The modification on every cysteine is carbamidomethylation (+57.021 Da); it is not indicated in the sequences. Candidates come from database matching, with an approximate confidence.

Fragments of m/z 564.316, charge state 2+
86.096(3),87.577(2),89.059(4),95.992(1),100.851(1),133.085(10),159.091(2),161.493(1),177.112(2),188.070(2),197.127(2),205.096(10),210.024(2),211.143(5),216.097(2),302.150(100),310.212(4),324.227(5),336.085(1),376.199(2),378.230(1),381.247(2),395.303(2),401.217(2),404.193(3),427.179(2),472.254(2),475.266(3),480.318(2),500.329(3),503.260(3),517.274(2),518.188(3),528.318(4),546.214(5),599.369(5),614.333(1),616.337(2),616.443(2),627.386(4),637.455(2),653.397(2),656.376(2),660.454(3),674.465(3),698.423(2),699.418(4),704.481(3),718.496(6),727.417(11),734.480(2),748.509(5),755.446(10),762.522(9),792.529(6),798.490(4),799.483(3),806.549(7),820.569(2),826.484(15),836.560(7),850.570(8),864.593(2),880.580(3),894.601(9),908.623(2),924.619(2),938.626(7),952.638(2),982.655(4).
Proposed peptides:
  VPLIGFAGAPW (99%)
Molecular formula: C57H82N12O12
Theoretical neutral mass: 1126.6175 Da
Explained intensity: 49%
Backbone bonds with an ion: 8 of 10
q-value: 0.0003
Protein match: Uroporphyrinogen decarboxylase (UROD, P06132)
Protein positions: 149-159
Species: Homo sapiens
Peak assignments: {"y2": 302.150, "b9": 826.484, "b8": 755.446, "y1": 205.096, "int. PLI": 324.227, "int. PL": 211.143, "int. PLIGF": 528.318, "b3": 310.212, "b6": 627.386, "a9": 798.490, "Imm-L/I": 86.096, "b2": 197.127, "b7": 698.423, "Imm-W": 159.091, "b5": 480.318, "int. PLIG": 381.247}

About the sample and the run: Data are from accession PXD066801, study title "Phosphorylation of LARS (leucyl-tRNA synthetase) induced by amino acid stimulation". Sample species: Homo sapiens. Protein cleavage by trypsin. The instrument in this experiment was Orbitrap Eclipse.